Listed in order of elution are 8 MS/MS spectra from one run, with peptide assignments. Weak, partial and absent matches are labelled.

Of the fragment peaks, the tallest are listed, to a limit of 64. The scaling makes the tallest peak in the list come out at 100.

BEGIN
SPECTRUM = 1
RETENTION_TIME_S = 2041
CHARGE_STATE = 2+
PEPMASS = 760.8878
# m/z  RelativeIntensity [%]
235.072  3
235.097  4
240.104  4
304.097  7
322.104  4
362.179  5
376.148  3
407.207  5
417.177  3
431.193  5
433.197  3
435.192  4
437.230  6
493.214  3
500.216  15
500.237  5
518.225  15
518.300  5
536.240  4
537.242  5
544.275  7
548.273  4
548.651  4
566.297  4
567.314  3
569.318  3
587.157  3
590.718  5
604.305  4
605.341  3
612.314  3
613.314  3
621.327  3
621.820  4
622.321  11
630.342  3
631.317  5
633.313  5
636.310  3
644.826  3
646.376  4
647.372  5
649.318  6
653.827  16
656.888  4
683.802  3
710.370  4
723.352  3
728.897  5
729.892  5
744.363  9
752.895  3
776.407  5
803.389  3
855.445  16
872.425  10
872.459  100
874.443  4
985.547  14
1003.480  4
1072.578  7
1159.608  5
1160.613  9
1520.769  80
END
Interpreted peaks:
| m/z | ion |
|---|---|
| 362.179 | b3 |
| 431.193 | b4-H2O |
| 435.192 | int(LM[+15.9949]SS) |
| 518.225 | b5-H2O |
| 536.240 | b5 |
| 621.327 | a6 |
| 631.317 | b6-H2O |
| 644.826 | y12-H2O²⁺ |
| 649.318 | b6 |
| 653.827 | y12²⁺ |
| 710.370 | y13²⁺ |
| 728.897 | precursor-CH4SO²⁺ |
| 872.459 | y8 |
| 985.547 | y9 |
| 1003.480 | b9 |
| 1072.578 | y10 |
| 1159.608 | y11 |
| 1520.769 | precursor |
First choice: TLM[+15.9949]SSIPEQSGARK
Match confidence: almost certain, 99%
Competing matches: nothing close

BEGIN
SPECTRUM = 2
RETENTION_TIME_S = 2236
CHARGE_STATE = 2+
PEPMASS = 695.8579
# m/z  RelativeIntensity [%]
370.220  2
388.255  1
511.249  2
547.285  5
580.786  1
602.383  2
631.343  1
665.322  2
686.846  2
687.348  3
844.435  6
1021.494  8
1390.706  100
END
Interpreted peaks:
| m/z | ion |
|---|---|
| 370.220 | b4 |
| 511.249 | y9²⁺ |
| 547.285 | y5 |
| 580.786 | y10-NH3²⁺ |
| 686.846 | precursor-H2O²⁺ |
| 687.348 | precursor-NH3²⁺ |
| 844.435 | b8 |
| 1021.494 | y9 |
| 1390.706 | precursor |
First choice: GGVRPVYDATEAR
Match confidence: about even, 60%
Competing matches: none of these (about even, 40%)

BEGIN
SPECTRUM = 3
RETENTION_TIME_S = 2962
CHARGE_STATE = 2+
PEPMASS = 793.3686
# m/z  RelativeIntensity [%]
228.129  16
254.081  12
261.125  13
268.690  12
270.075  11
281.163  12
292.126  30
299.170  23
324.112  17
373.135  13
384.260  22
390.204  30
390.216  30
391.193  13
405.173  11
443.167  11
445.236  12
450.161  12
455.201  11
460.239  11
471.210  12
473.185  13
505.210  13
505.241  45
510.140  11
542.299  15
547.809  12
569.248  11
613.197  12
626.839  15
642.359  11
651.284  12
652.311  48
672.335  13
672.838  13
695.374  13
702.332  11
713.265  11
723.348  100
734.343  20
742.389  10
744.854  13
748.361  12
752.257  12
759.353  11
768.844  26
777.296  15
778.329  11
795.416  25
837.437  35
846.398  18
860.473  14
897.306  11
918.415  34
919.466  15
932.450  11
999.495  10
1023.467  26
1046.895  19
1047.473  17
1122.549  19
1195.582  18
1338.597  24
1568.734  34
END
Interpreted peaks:
| m/z | ion |
|---|---|
| 390.204 | y4 |
| 505.241 | y5 |
| 652.311 | y6 |
| 723.348 | y7 |
| 734.343 | y14-NH3²⁺ |
| 919.466 | y9-CH4SO |
| 1338.597 | y13-H2O |
First choice: TQATSNM[+15.9949]IAFDASGR
Match confidence: highly likely, 90%
Competing matches: nothing close

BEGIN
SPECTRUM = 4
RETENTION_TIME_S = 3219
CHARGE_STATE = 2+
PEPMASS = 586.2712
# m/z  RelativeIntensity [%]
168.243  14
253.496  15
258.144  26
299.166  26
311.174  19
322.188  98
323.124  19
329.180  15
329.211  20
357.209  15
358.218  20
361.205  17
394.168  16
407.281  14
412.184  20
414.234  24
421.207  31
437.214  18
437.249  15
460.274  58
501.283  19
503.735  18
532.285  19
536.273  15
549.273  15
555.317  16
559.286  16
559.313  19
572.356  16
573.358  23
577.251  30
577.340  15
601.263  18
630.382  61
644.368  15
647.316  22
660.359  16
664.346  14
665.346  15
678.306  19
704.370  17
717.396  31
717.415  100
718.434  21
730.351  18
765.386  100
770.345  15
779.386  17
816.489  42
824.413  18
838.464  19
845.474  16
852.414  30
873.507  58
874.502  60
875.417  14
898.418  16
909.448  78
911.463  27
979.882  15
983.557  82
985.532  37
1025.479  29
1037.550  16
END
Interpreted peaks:
| m/z | ion |
|---|---|
| 311.174 | int(TQV-H2O) |
| 322.188 | y2 |
| 329.180 | int(TQV) |
| 437.214 | y3 |
| 503.735 | y9-H2O²⁺ |
| 536.273 | y4 |
| 647.316 | y5-NH3 |
| 664.346 | y5 |
| 765.386 | y6 |
| 852.414 | y7 |
| 909.448 | y8 |
First choice: FDGSTQVDFR
Match confidence: almost certain, 99%
Competing matches: nothing close
Likely co-fragmented peptide: VAQGVSGLVVDK [z=2] - y4 460.274, y5 573.358, y6 630.382, y7 717.415, y9 873.507

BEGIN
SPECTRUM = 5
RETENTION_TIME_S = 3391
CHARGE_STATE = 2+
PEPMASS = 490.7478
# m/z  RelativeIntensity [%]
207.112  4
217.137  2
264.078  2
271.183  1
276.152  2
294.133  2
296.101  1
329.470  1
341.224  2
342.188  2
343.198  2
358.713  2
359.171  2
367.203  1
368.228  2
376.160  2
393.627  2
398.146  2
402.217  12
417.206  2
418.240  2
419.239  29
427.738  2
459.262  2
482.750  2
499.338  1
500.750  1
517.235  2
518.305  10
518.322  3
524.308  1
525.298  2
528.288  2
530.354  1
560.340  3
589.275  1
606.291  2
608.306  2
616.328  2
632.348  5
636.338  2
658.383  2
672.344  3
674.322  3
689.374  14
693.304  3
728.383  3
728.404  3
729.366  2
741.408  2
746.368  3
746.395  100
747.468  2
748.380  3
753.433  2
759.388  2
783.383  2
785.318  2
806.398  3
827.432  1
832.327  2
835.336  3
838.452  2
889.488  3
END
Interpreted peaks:
| m/z | ion |
|---|---|
| 207.112 | a2 |
| 376.160 | int(FGGN) |
| 402.217 | y3-NH3 |
| 419.239 | y3 |
| 518.305 | y4 |
| 632.348 | y5 |
| 672.344 | y6-NH3 |
| 689.374 | y6 |
| 729.366 | y7-NH3 |
| 746.395 | y7 |
| 806.398 | b8 |
First choice: SFGGNVPFR
Match confidence: almost certain, 99%
Competing matches: nothing close

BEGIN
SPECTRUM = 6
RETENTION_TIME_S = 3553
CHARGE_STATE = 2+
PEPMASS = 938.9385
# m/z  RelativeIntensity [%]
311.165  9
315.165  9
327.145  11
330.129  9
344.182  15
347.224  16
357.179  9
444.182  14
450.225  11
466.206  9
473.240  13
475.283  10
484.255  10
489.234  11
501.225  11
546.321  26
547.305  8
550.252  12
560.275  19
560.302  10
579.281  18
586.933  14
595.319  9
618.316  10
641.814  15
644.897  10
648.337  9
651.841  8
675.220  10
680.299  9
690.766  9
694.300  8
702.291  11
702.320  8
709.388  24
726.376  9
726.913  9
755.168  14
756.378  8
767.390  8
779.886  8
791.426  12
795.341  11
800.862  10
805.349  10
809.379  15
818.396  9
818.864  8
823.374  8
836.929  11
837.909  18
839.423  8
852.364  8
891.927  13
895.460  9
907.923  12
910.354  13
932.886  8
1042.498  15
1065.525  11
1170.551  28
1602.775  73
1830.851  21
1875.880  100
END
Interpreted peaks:
| m/z | ion |
|---|---|
| 344.182 | b3 |
| 347.224 | y3 |
| 475.283 | y4 |
| 489.234 | b4-H2O |
| 546.321 | y5 |
| 560.275 | b5-H2O |
| 709.388 | y6 |
| 1170.551 | y10 |
First choice: ELTYAEEGQM[+15.9949]YAQVTK
Match confidence: highly likely, 90%
Competing matches: nothing close

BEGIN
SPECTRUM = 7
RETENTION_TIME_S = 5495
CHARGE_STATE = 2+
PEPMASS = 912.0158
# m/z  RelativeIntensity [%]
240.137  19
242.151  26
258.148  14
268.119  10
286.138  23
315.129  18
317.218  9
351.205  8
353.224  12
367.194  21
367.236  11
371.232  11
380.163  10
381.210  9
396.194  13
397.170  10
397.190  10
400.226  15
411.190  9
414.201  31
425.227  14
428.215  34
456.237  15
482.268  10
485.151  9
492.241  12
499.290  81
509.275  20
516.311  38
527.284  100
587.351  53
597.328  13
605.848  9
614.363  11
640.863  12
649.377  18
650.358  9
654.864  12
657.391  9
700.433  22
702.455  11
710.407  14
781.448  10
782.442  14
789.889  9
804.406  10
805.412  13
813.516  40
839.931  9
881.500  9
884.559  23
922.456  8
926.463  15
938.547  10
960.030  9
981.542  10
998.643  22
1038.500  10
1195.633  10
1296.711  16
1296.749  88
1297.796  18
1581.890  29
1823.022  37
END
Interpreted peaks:
| m/z | ion |
|---|---|
| 242.151 | b2 |
| 286.138 | int(EGV) |
| 315.129 | int(QEG) |
| 317.218 | y3 |
| 371.232 | y4-NH3 |
| 411.190 | b4-NH3 |
| 414.201 | int(QEGV) |
| 428.215 | b4 |
| 499.290 | y5-NH3 |
| 509.275 | b5-H2O |
| 516.311 | y5 |
| 527.284 | b5 |
| 587.351 | y6 |
| 597.328 | int(PDSIAL) |
| 700.433 | y7 |
| 782.442 | y16-H2O²⁺ |
| 813.516 | y8 |
| 884.559 | y9 |
| 922.456 | b9-NH3 |
| 1296.749 | y13 |
| 1581.890 | y16 |
| 1823.022 | precursor |
First choice: LQEGVPDSIALLAQAGIK
Match confidence: almost certain, 99%
Competing matches: nothing close

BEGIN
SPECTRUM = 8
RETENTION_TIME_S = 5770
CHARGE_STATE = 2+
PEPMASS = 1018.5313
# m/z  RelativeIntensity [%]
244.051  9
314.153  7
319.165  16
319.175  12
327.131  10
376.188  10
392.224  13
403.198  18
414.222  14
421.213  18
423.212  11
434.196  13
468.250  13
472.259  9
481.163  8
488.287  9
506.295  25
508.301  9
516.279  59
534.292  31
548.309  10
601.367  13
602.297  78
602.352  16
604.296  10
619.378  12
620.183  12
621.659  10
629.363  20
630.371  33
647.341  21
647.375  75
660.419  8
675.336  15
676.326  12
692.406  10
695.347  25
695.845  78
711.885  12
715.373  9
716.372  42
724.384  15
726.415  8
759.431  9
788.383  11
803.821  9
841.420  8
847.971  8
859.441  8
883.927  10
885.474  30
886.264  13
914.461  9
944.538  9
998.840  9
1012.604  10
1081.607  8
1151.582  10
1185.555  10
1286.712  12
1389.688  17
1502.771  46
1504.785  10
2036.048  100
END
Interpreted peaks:
| m/z | ion |
|---|---|
| 319.175 | y3 |
| 403.198 | b4-H2O |
| 421.213 | b4 |
| 434.196 | y4 |
| 506.295 | a5 |
| 516.279 | b5-H2O |
| 534.292 | b5 |
| 619.378 | a6 |
| 629.363 | b6-H2O |
| 647.375 | b6 |
| 695.347 | y13²⁺ |
| 715.373 | y7 |
| 726.415 | b7-H2O |
| 885.474 | y9 |
| 1081.607 | y11-CH4SO |
| 1151.582 | b10 |
| 1389.688 | y13 |
| 1502.771 | y14 |
| 2036.048 | precursor |
First choice: GYVTLLPM[+15.9949]M[+15.9949]LGLLPADSGR
Match confidence: highly likely, 90%
Competing matches: nothing close

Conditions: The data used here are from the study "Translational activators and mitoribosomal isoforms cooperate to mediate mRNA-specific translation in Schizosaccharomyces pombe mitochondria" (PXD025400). The biological source of the sample is Schizosaccharomyces pombe 927. The study identifies translational activators (Cbp7, Cbp8) and partners controlling Cytb and Cox1 synthesis in fission yeast mitochondria. cMyc-tagged Cbp7, Mrh5 and Ppr4 were immunoprecipitated from mitochondrial extracts, with an untagged wild type as control, and co-purifying proteins were identified by LC-MS/MS. The sample: material: mitochondria; extract: anti-cMyc immunoprecipitate. The proteins were cleaved with trypsin. Source instrument: timsTOF Pro.